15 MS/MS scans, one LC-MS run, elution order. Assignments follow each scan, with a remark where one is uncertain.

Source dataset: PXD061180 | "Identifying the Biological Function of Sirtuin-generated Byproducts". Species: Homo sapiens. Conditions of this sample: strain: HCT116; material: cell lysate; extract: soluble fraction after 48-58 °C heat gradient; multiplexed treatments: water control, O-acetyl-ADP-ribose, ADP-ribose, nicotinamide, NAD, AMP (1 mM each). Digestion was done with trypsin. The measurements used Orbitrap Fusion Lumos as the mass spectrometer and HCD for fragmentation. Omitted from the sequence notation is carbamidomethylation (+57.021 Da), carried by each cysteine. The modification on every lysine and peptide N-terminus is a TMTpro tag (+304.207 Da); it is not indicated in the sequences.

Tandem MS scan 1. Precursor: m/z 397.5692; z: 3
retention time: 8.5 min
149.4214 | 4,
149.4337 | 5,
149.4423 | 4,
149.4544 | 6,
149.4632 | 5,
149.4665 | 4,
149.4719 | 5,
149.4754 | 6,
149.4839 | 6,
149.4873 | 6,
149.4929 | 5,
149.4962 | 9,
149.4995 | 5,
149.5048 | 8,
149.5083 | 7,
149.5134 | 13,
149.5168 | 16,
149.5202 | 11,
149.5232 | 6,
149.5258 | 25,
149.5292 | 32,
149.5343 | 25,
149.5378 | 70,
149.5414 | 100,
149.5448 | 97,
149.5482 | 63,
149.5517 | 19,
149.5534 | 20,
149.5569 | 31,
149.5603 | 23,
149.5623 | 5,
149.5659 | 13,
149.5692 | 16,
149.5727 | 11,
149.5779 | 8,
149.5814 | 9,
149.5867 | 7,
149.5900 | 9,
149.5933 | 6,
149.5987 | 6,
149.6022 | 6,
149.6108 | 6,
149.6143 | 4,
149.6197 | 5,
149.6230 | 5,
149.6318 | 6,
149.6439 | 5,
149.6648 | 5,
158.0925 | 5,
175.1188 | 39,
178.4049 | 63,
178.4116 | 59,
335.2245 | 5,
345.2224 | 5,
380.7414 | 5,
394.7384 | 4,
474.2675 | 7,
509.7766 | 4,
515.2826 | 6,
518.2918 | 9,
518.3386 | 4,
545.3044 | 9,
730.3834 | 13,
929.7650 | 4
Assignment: RGQAALDR [90%]
Chemical formula: C43[13C]7H88N16[15N]2O15 | Mass error: +0.5 ppm | Explained intensity: 8% | Organism: Homo sapiens | Measured neutral mass: 1189.686 Da
Annotated peaks: 158.0925 = y1-NH3, 175.1188 = y1, 394.7384 = b5^2, 474.2675 = y4, 518.3386 = b2, 545.3044 = y5, 730.3834 = y7

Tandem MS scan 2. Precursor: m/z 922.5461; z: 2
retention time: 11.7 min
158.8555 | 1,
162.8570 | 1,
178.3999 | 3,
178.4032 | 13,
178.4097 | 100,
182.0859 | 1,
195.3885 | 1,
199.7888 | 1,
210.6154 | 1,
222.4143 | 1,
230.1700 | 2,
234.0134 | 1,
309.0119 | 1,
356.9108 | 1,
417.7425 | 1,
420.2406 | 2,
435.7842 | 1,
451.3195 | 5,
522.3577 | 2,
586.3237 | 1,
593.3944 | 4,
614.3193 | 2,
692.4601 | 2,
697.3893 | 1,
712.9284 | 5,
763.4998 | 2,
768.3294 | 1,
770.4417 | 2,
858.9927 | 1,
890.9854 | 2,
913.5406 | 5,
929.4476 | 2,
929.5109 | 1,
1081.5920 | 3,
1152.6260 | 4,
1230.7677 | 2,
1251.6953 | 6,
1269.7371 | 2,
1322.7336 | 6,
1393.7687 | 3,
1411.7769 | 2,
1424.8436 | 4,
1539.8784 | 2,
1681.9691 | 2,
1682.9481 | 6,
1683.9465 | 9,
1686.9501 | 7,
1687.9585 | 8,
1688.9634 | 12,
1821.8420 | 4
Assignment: unidentified
Measured neutral mass: 1843.078 Da

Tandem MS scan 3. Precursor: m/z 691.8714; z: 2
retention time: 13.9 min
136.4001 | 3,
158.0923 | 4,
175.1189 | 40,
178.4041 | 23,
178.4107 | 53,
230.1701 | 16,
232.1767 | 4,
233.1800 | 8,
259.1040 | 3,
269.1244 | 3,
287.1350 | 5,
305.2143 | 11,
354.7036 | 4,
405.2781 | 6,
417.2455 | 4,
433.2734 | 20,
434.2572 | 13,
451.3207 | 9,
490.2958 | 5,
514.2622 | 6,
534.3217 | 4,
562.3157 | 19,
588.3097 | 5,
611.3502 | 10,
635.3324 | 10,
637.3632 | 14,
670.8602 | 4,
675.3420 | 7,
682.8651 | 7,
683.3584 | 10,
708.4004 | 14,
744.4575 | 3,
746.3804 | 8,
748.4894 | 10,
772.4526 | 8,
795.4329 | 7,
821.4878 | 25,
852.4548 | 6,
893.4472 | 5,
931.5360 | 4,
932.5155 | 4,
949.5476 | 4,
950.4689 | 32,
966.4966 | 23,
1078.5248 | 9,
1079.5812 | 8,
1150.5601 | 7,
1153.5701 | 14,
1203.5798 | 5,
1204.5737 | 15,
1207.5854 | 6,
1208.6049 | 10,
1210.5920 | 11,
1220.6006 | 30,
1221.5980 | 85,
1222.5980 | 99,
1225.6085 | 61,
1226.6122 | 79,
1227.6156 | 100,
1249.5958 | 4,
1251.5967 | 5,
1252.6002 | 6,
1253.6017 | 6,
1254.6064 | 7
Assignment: unknown
Measured neutral mass: 1381.728 Da

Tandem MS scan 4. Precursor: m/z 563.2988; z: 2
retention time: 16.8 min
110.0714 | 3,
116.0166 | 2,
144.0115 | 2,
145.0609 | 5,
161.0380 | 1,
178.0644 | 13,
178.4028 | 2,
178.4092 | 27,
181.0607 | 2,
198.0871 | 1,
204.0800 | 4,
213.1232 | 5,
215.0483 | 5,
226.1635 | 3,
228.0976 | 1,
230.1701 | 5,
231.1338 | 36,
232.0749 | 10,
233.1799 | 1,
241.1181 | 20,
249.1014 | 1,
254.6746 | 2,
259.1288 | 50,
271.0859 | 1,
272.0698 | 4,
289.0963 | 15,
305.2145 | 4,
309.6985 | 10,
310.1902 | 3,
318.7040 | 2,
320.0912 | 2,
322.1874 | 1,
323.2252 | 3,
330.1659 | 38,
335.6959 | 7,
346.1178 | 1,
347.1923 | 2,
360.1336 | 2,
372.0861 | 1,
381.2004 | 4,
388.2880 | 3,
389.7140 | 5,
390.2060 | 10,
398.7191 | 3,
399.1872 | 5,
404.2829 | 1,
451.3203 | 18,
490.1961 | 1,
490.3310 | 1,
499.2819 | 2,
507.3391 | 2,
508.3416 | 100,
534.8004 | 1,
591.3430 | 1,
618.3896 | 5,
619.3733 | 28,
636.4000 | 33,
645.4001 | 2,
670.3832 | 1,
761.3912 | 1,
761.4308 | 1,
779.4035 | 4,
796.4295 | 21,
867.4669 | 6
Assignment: none found
Measured neutral mass: 1124.583 Da

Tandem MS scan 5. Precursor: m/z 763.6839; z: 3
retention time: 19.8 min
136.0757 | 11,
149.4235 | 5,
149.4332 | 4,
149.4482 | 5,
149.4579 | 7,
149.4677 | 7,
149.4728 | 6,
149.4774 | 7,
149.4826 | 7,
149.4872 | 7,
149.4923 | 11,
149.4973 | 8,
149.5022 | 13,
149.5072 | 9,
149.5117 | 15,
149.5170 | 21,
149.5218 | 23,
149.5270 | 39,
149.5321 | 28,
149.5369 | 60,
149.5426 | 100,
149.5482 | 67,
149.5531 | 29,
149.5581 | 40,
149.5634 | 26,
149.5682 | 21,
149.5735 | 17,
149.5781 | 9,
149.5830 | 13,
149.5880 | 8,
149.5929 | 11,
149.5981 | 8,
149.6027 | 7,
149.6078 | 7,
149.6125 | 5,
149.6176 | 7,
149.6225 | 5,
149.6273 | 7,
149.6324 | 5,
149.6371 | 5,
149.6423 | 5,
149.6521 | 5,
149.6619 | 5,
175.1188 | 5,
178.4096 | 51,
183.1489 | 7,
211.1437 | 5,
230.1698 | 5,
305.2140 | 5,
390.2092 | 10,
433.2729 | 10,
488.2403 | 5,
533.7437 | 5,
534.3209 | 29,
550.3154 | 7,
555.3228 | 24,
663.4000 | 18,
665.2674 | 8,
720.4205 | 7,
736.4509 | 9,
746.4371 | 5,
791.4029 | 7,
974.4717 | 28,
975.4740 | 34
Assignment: QTPCNCSYPLVCDSQR [90%]
Chemical formula: C87[13C]7H150N26[15N]2O32S3 | Mass error: -0.4 ppm | Explained intensity: 15% | Organism: Homo sapiens | Measured neutral mass: 2288.030 Da
Annotated peaks: 136.0757 = Imm-Y, 175.1188 = y1, 305.2140 = intact tag, 390.2092 = y3, 433.2729 = b1, 534.3209 = b2, 665.2674 = y5, 791.4029 = b4, 974.4717 = y8, 975.4740 = y8 iso1

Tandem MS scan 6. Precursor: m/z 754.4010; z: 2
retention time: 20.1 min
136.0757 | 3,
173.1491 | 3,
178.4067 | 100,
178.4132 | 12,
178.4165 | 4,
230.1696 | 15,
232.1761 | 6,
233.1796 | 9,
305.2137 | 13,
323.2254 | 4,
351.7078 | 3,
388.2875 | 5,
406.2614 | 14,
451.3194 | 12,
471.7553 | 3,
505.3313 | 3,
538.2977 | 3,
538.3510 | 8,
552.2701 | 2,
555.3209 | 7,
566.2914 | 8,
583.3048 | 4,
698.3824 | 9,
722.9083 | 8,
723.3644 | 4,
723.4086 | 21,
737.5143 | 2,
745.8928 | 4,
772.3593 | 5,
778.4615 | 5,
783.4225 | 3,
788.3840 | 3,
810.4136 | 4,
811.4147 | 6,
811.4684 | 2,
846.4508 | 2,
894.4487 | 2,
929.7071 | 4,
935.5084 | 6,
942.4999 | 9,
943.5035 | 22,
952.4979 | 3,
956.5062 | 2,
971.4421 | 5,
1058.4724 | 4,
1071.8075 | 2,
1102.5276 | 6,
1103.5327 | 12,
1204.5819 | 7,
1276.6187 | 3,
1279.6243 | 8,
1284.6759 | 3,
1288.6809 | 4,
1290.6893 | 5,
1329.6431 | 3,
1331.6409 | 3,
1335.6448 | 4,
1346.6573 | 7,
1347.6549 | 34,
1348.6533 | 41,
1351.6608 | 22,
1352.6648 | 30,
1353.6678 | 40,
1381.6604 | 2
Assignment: TCPFCSK [70%] or none of these [30%]
Measured neutral mass: 1506.787 Da
Annotated peaks: 305.2137 = intact tag, 406.2614 = b1, 451.3194 = y1, 471.7553 = y5^2, 538.2977 = a2, 538.3510 = y2, 566.2914 = b2, 698.3824 = y3, 810.4136 = b4, 942.4999 = y5, 1102.5276 = y6

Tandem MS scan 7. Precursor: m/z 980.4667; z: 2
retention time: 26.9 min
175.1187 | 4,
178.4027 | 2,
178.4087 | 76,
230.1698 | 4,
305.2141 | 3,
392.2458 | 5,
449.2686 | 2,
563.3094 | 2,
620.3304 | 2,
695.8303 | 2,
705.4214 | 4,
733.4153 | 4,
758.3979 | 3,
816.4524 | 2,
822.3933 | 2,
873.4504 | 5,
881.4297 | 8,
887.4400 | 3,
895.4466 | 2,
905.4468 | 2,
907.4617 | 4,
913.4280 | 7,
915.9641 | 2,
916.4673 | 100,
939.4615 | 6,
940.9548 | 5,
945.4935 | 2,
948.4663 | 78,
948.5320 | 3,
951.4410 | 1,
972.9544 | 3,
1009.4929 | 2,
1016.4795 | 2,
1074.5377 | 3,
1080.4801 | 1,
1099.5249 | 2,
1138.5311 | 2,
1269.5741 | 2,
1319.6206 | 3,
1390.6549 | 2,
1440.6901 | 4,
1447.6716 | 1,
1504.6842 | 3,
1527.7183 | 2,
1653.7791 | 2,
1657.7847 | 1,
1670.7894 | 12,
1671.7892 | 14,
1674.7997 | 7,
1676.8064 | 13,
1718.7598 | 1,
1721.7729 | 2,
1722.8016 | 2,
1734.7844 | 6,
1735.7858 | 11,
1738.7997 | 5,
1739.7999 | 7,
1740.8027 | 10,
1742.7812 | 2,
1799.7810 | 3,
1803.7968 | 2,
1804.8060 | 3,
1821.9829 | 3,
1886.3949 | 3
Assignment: SGGGGLM[+15.9949]EEMNAM[+15.9949]LAR [85%] or SGGGGLM[+15.9949]EEM[+15.9949]NAMLAR [5%]
The doubt is over which residue is modified.
Chemical formula: C72[13C]7H135N21[15N]2O28S3 | Mass error: +0.2 ppm | Explained intensity: 29% | Organism: Homo sapiens | Measured neutral mass: 1958.919 Da
Annotated peaks, taking the likeliest candidate: 175.1187 = y1, 305.2141 = intact tag, 392.2458 = b1, 449.2686 = b2, 563.3094 = b4, 620.3304 = b5, 705.4214 = a6, 733.4153 = b6, 758.3979 = y7-CH4SO, 816.4524 = b7-CH4SO, 822.3933 = y7, 887.4400 = y8-CH4SO, 945.4935 = b8-CH4SO, 948.4663 = prec-CH4SO^2, 951.4410 = y8, 1009.4929 = b8, 1016.4795 = y9-CH4SO, 1074.5377 = b9-CH4SO, 1080.4801 = y9, 1138.5311 = b9, 1269.5741 = b10, 1319.6206 = b11-CH4SO, 1390.6549 = b12-CH4SO, 1447.6716 = y14-CH4SO, 1504.6842 = y15-CH4SO

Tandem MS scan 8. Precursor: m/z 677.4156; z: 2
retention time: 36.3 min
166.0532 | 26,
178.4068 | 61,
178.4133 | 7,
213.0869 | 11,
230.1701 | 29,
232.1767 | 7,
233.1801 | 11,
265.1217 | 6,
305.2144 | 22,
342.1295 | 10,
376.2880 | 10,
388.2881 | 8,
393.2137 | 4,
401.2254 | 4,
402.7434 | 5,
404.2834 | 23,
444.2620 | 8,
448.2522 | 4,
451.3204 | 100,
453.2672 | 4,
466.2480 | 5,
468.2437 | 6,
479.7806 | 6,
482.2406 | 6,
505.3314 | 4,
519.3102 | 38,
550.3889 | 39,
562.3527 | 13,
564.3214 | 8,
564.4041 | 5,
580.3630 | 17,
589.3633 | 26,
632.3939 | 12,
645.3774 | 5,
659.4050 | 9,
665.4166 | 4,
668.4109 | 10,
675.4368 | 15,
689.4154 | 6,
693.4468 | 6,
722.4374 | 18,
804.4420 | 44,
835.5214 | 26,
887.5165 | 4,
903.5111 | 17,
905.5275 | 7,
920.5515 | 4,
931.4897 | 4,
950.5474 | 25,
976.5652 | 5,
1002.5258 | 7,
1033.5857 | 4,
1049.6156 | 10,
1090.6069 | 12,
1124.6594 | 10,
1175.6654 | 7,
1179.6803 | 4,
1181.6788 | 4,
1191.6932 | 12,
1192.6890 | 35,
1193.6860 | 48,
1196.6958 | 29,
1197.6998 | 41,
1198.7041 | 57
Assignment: VDLGDVK [95%]
Chemical formula: C48[13C]14H106N10[15N]4O18 | Mass error: +0.4 ppm | Explained intensity: 38% | Organism: Homo sapiens | Measured neutral mass: 1352.817 Da
Annotated peaks: 305.2144 = intact tag, 376.2880 = a1, 404.2834 = b1, 451.3204 = y1, 519.3102 = b2, 550.3889 = y2, 632.3939 = b3, 665.4166 = y3, 668.4109 = prec-H2O^2, 689.4154 = b4, 722.4374 = y4, 804.4420 = b5, 835.5214 = y5, 903.5111 = b6, 950.5474 = y6

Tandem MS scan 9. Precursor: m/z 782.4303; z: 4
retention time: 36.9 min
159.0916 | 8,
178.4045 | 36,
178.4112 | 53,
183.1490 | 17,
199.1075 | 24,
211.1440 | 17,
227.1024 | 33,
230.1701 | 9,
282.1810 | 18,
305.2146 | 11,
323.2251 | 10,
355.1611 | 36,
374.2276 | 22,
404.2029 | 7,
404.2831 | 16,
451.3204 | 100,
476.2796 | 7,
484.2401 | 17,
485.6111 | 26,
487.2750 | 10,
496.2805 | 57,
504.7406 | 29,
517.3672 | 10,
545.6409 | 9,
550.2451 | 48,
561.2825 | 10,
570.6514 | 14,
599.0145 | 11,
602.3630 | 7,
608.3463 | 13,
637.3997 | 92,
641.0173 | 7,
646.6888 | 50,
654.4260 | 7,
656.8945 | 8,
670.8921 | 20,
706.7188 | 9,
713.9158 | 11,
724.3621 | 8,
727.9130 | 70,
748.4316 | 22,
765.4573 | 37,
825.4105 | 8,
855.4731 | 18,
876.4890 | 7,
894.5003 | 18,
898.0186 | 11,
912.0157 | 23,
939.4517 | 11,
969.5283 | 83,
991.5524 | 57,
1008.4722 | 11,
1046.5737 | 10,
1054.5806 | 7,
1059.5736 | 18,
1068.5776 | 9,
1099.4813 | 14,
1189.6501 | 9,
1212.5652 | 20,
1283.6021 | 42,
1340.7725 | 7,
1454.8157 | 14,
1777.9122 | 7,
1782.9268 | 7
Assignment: none found
Measured neutral mass: 3125.692 Da

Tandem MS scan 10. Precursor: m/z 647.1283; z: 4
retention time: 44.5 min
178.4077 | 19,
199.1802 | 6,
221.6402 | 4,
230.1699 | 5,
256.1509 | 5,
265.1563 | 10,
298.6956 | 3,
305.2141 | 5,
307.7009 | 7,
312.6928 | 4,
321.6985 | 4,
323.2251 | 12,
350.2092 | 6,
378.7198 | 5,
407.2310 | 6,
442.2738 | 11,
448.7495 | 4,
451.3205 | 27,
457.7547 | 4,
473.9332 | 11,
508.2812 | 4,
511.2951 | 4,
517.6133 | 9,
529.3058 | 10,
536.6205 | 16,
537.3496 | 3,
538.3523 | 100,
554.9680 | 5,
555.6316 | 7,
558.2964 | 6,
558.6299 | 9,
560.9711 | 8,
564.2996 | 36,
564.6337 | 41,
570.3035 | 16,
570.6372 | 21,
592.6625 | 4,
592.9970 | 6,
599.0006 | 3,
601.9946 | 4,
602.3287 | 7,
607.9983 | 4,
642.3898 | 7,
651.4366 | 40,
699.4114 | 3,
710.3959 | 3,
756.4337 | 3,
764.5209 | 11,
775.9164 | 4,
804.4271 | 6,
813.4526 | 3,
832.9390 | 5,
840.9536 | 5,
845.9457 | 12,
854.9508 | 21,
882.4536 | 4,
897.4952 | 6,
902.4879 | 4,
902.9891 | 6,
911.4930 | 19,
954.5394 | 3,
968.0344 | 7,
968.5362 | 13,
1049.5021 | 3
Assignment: unknown
Measured neutral mass: 2584.484 Da

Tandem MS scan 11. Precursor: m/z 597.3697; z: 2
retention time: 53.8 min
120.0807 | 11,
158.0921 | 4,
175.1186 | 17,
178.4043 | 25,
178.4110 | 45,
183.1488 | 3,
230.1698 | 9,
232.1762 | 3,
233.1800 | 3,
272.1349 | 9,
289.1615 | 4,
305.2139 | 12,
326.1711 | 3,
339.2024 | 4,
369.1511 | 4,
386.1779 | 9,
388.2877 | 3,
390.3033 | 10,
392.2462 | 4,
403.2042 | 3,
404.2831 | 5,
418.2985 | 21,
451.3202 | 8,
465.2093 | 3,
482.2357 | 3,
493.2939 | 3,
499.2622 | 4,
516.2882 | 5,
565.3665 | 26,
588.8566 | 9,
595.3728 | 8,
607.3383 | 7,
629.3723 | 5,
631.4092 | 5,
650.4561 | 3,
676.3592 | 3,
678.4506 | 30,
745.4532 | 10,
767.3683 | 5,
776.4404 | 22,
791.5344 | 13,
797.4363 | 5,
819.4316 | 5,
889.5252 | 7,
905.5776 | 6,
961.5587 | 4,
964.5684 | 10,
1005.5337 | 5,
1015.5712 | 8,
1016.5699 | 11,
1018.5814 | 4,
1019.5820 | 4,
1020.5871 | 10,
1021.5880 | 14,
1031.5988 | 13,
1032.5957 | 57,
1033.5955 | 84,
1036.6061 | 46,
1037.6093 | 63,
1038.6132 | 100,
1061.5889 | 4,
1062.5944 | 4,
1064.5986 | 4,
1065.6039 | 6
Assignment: LFIGGLNR [70%] or none of these [30%]
Measured neutral mass: 1192.725 Da
Annotated peaks: 120.0807 = Imm-F, 158.0921 = y1-NH3, 175.1186 = y1, 272.1349 = y2-NH3, 289.1615 = y2, 305.2139 = intact tag, 390.3033 = a1, 418.2985 = b1, 499.2622 = y5-NH3, 516.2882 = y5, 565.3665 = b2, 588.8566 = prec-NH3^2, 629.3723 = y6, 650.4561 = a3, 678.4506 = b3, 776.4404 = y7, 905.5776 = b6

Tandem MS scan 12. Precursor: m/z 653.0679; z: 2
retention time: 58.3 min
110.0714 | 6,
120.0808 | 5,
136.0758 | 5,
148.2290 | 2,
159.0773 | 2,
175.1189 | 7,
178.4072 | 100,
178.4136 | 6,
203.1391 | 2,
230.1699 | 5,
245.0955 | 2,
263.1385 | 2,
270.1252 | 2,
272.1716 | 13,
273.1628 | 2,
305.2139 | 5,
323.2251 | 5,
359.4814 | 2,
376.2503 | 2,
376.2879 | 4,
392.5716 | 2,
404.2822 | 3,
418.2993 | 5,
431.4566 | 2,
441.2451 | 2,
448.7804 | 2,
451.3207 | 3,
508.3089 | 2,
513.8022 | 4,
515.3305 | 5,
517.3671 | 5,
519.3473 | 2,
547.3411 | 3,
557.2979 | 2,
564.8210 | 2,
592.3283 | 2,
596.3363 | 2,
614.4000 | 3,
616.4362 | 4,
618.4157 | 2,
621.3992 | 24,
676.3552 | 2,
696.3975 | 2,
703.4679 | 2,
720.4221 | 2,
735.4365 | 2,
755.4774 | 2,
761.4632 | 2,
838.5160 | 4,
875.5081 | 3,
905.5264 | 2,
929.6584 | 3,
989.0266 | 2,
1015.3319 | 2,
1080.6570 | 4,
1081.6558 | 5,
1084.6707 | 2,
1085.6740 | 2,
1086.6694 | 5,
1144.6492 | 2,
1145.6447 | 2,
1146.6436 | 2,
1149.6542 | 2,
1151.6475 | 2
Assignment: no peptide assigned
Measured neutral mass: 1304.121 Da

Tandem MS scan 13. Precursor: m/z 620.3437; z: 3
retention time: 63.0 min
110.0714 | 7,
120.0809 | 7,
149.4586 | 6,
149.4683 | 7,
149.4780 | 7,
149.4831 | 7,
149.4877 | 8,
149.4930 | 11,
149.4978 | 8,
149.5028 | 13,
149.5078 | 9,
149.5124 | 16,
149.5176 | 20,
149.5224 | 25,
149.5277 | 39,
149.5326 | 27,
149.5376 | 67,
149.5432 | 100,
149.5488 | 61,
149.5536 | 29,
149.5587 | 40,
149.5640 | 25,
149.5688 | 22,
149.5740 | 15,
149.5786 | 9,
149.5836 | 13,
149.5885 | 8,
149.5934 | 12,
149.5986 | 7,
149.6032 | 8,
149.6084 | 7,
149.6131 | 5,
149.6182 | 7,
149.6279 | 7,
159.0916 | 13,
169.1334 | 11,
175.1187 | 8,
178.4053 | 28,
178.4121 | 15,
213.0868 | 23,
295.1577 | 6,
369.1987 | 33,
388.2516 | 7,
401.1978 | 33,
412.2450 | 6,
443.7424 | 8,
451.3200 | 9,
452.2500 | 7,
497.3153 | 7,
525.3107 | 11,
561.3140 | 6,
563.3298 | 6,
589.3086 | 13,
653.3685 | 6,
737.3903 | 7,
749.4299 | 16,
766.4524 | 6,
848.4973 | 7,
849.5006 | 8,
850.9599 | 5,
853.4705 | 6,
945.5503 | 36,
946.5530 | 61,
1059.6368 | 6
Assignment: M[+15.9949]HPDIPVSVIFGAR [90%]
Chemical formula: C78[13C]7H136N20[15N]2O22S | Mass error: -0.2 ppm | Explained intensity: 16% | Organism: Homo sapiens | Measured neutral mass: 1858.009 Da
Annotated peaks: 110.0714 = Imm-H, 120.0809 = Imm-F, 175.1187 = y1, 295.1577 = b2^2, 401.1978 = b4^2, 452.2500 = b1, 525.3107 = b2-CH4SO, 561.3140 = a2, 563.3298 = y5, 589.3086 = b2, 737.3903 = b4-CH4SO, 749.4299 = y7, 848.4973 = y8, 945.5503 = y9

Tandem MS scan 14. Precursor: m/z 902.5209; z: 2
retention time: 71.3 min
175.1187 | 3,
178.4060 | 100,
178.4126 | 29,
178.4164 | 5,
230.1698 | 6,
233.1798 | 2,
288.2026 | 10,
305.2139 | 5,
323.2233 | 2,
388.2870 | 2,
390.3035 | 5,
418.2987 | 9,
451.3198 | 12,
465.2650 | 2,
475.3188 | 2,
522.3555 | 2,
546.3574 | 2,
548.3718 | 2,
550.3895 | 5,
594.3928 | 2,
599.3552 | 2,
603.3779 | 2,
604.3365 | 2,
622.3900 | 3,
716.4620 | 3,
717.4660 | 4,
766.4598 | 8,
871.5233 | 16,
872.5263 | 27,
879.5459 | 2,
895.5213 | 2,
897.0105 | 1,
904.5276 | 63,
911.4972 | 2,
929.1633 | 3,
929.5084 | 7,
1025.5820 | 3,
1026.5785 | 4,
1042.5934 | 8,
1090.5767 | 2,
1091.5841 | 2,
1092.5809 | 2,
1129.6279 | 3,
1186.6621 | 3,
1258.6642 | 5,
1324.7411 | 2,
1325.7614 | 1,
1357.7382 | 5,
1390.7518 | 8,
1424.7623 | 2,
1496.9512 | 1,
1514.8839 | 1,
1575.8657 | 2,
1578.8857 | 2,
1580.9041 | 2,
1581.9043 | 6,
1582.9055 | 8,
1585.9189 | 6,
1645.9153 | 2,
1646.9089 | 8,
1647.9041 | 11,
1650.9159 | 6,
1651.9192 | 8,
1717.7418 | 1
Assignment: unassigned
Measured neutral mass: 1803.027 Da

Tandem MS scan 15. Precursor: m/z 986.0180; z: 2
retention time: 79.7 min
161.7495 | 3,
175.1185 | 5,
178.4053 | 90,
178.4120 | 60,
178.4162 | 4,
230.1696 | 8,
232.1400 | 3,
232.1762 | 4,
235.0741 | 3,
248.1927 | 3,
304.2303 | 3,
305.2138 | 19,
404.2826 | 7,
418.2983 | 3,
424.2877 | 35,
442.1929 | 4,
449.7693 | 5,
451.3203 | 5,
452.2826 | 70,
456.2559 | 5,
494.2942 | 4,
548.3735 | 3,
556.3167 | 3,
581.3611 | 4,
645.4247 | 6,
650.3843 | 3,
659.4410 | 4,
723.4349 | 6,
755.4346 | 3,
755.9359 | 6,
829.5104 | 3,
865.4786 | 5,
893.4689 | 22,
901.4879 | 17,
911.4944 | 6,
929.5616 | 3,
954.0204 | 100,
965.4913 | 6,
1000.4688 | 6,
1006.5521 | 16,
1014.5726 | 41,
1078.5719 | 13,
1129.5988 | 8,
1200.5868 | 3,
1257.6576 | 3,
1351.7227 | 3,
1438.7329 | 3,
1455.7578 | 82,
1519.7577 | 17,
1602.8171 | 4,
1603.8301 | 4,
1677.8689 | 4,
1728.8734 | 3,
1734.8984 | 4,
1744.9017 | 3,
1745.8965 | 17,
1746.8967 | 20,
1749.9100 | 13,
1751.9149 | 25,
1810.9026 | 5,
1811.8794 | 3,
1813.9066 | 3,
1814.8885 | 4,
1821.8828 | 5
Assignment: FPTQDLPTFIQM[+15.9949]GR [65%] or none of these [35%]
Measured neutral mass: 1970.021 Da
Annotated peaks: 175.1185 = y1, 232.1400 = y2, 305.2138 = intact tag, 424.2877 = a1, 442.1929 = int(PTQD), 452.2826 = b1, 556.3167 = y5-CH4SO, 650.3843 = b3, 865.4786 = a5, 893.4689 = b5, 901.4879 = y8-CH4SO, 954.0204 = prec-CH4SO^2, 965.4913 = y8, 1006.5521 = b6, 1014.5726 = y9-CH4SO, 1078.5719 = y9, 1129.5988 = y10-CH4SO, 1257.6576 = y11-CH4SO, 1351.7227 = b9, 1455.7578 = y13-CH4SO, 1519.7577 = y13